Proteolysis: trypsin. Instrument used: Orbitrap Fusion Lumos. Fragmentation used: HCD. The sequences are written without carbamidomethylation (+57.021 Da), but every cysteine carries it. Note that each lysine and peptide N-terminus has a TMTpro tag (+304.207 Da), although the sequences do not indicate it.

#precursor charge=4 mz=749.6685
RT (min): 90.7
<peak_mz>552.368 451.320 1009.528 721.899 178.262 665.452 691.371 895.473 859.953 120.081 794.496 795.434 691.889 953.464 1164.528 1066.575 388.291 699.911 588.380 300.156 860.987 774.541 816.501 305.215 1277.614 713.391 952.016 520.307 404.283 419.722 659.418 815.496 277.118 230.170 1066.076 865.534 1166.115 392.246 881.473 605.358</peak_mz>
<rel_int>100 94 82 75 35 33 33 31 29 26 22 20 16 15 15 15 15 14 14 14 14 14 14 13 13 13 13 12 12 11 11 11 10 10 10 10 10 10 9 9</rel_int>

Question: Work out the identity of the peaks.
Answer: immonium F (120.081) | internal FE (277.118) | internal ALD (300.156) | whole tag (305.215) | b1 (392.246) | y1 (451.320) | b2 (520.307) | y2 (552.368) | internal DGK (605.358) | y3 (665.452) | b4 (691.371) | b8-17^2 (713.391) | b8^2 (721.899) | y4 (794.496) | b9^2 (795.434) | b10^2 (859.953) | y5 (865.534) | b11^2 (895.473) | b12^2 (952.016) | b6 (953.464) | b13^2 (1009.528) | b14^2 (1066.076) | b14^2 13C (1066.575) | b16^2 (1166.115)

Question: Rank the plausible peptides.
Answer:
1. SQGNFDGKFEALDLAELTK (firm, 99%)

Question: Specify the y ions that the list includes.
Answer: y1, y2, y3, y4 and y5.

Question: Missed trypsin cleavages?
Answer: 1 missed, following K8.